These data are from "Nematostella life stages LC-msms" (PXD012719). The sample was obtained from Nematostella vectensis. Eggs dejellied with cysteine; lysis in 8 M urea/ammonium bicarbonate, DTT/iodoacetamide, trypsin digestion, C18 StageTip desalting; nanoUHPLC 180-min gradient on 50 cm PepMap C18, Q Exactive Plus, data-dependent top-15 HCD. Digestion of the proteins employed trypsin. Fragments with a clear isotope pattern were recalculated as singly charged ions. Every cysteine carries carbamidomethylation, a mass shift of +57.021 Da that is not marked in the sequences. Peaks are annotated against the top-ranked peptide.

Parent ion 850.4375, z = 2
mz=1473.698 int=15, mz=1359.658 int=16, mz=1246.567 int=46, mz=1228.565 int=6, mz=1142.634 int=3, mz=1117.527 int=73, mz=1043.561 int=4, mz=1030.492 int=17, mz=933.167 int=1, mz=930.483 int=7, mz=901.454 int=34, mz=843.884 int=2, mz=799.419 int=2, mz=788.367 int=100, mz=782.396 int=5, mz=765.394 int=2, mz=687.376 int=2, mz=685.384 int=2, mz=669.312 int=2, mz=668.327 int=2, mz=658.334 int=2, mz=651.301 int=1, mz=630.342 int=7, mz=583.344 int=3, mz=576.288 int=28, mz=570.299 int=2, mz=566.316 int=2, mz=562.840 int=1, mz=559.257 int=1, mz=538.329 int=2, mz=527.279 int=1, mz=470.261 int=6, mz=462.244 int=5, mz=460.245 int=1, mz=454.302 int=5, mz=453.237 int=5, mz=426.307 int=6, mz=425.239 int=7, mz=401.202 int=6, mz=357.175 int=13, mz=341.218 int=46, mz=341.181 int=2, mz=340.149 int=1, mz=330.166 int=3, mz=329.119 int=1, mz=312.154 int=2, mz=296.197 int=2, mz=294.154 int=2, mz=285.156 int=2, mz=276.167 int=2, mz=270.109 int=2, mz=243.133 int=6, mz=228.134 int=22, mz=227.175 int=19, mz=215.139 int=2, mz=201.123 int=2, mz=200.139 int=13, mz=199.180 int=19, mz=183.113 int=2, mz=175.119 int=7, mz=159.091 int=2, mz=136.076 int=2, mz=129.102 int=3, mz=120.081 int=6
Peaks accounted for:
175.119: y1
276.167: y2
462.244: y3
576.288: y4
788.367: y6
901.454: y7
1030.492: y8
1117.527: y9
1246.567: y10
1359.658: y11
1473.698: y12
227.175: b2
341.218: b3
454.302: b4
583.344: b5
799.419: b7
1228.565: y10-H2O
566.316: b5-NH3
782.396: b7-NH3
199.180: a2
426.307: a4
200.139: int(LN-CO)
215.139: int(LE-CO)
228.134: int(LN)
243.133: int(LE)
312.154: int(LES-H2O)
330.166: int(LES)
357.175: int(NLE)
470.261: int(LNLE)
159.091: imm W
Interpretation: LLNLESELPDNWTR
Posterior probability: 99%
Modifications: none
Calculated monoisotopic mass: 1698.8577 Da
Error: +1.6 ppm
Source protein: START domain-containing protein (NEMVEDRAFT_v1g240754, A7RUB3)
Protein positions: 42-55
Species: Nematostella vectensis
Measured neutral mass: 1698.860 Da